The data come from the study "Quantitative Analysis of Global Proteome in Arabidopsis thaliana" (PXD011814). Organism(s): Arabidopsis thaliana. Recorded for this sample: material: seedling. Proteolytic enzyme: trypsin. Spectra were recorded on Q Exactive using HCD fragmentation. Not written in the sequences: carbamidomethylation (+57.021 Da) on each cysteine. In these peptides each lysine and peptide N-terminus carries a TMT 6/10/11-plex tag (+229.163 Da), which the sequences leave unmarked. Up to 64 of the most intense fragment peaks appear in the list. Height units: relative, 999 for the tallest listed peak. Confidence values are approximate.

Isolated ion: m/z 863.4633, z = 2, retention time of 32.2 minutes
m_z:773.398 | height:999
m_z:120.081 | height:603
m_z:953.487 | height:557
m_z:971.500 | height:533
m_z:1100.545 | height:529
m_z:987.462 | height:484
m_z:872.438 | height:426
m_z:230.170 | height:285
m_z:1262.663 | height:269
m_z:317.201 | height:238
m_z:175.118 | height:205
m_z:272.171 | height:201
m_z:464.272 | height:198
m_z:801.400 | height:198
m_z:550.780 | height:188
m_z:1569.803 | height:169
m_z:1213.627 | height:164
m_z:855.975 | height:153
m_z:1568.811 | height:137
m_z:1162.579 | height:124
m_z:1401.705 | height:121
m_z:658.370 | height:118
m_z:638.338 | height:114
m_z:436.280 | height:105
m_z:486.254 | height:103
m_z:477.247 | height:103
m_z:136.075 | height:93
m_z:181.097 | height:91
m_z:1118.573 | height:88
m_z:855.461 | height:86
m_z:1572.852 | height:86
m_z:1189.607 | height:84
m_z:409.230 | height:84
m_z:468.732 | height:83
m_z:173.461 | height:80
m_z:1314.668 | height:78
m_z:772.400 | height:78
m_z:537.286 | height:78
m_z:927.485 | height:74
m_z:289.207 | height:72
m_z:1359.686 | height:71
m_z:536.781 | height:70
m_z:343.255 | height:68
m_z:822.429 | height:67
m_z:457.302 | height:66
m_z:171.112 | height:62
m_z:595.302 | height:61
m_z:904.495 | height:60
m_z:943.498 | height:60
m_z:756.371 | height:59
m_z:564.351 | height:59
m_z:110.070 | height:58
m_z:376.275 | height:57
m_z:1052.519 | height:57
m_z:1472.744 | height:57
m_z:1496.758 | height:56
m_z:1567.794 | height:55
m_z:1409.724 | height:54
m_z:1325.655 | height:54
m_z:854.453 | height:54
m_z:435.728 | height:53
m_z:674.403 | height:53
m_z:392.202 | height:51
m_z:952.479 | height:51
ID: SFPLTEEEYILR [almost certain]
Modifications: only the fixed ones; Precursor error: -3.9 ppm; Share of listed intensity explained: 27%; Bond coverage: 7 of 11; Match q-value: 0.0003; Observed mass: 1724.912 Da
Interpreted peaks: {"120.081": "immonium F", "136.075": "immonium Y", "175.118": "y1", "230.170": "whole tag", "289.207": "a1", "317.201": "b1", "436.280": "a2", "464.272": "b2", "564.351": "y4", "674.403": "b4", "822.429": "y6", "854.453": "precursor-18^2+", "904.495": "b6", "1052.519": "y8", "1162.579": "b8", "1262.663": "y10", "1325.655": "b9", "1409.724": "y11"}
Likely also present: INSNDPTFASTILDAYTQHPR (3+, m/z 864.11): y2 272.171, y3 409.230, y4 537.286, y5 638.338, b4 658.370, b5 773.398, y6 801.400, y7 872.438, b7 971.500, y8 987.462, y9 1100.545, b9 1189.607, y10 1213.627, y11 1314.668, y12 1401.705, y13 1472.744